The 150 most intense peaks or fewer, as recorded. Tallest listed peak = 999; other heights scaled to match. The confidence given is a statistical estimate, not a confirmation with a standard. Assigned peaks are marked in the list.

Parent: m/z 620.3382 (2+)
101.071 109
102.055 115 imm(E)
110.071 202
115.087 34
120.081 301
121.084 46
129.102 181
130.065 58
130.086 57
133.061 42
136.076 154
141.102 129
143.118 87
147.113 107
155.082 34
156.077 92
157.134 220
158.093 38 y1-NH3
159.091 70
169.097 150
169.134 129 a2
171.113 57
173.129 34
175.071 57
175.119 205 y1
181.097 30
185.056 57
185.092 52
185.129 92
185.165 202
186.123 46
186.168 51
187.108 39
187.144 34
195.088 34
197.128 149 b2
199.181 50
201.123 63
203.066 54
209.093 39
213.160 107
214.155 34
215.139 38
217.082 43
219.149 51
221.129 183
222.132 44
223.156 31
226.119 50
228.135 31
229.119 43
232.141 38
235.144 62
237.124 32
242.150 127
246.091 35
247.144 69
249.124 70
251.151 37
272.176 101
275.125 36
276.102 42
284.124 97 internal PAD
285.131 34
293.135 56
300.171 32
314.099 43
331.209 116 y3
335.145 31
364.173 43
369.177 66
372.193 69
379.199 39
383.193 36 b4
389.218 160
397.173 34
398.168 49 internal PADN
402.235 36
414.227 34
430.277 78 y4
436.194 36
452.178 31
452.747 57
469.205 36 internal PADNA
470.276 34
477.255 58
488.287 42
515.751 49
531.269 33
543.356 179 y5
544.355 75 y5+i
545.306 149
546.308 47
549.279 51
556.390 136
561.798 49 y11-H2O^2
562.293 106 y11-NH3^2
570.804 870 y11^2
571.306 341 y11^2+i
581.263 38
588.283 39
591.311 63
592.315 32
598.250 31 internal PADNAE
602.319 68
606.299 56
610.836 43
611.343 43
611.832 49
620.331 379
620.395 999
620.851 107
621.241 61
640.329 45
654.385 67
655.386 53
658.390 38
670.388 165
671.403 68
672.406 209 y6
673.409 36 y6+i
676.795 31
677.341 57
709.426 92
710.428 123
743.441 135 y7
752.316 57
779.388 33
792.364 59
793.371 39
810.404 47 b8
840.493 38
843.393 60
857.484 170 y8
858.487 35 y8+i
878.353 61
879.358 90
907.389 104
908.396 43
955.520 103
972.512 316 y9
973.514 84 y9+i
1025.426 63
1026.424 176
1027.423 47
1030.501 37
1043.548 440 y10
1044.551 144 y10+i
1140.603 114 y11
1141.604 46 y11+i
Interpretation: VPADNAELVGVR (0.99)
Bond coverage: 10 of 11
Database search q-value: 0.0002
Protein's organism: Streptomyces albidoflavus
Measured neutral mass: 1238.662 Da
Residues whose order the peaks leave open: G10-V11

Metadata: Digest: trypsin. Spectra from Orbitrap Exploris 480, fragmentation method HCD.